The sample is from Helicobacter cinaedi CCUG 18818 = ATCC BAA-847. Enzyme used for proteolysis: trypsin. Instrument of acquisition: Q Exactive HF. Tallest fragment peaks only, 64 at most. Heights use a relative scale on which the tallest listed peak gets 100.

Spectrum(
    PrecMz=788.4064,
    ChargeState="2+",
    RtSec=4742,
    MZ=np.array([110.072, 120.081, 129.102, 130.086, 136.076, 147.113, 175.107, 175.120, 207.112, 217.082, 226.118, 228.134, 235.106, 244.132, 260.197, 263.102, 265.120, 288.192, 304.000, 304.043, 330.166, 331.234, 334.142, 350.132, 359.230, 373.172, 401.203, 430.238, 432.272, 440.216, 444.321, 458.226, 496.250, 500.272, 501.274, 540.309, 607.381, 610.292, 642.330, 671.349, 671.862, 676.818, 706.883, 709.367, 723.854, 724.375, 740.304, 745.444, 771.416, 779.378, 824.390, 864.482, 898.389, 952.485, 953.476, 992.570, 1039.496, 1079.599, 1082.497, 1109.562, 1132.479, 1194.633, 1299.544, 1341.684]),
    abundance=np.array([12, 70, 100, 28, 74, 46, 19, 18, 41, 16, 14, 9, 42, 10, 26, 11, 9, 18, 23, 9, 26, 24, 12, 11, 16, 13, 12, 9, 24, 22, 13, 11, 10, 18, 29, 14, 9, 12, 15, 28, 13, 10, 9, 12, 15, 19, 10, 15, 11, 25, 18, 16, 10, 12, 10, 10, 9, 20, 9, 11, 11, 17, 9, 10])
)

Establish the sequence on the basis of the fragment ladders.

For precursor m/z 788.4064 and charge 2+: neutral mass 1574.798 Da.

Start at 19.018 (water plus a proton) and follow the y series from the C-terminus:
y1 147.113: +128.095 = K
y2 260.197: +113.084 = L/I
y3 331.234: +71.037 = A
y4 444.321: +113.087 = L/I
y5 607.381: +163.060 = Y
y7 864.482: +257.101 = a gap that may be A + W, or C(+57.02) + P, or E + Q (this step gives no order)
y8 992.570: +128.088 = K
y9 1079.599: +87.029 = S
y10 1194.633: +115.034 = D
y11 1341.684: +147.051 = F
From the final y ion to the whole peptide (MH+): 234.12 = a gap that may be H + P (this step gives no order)

b series, N-terminal end first, starting from the mass of a proton (1.007):
b2 235.106: +234.099 = a gap that may be A + Y, or F + S, or H + P (this step gives no order)
b(n) 1132.479: +897.373 = a gap, not read here

That gives (234.099 Da)FDSK(257.101 Da)YLALK; these steps do not settle the rest. Leu and Ile weigh the same, so both are written L.

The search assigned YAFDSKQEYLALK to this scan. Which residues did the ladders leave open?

234.099 = YA (calculated 234.100)
257.101 = QE (calculated 257.101)
Calculated mass 1574.798 Da; observed 1574.798 Da.

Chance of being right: 99%
Fragment matches:
| m/z | ion |
|---|---|
| 120.08 | imm(F) |
| 129.10 | y1-18 |
| 130.09 | y1-17 |
| 136.08 | imm(Y) |
| 147.11 | y1 |
| 207.11 | a2 |
| 235.11 | b2 |
| 260.20 | y2 |
| 263.10 | int(FD) |
| 331.23 | y3 |
| 334.14 | int(AFD) |
| 350.13 | int(FDS) |
| 444.32 | y4 |
| 540.31 | y9(2+) |
| 607.38 | y5 |
| 671.35 | y11(2+) |
| 706.88 | y12(2+) |
| 864.48 | y7 |
| 992.57 | y8 |
| 1079.60 | y9 |
| 1132.48 | b9 |
| 1194.63 | y10 |
| 1341.68 | y11 |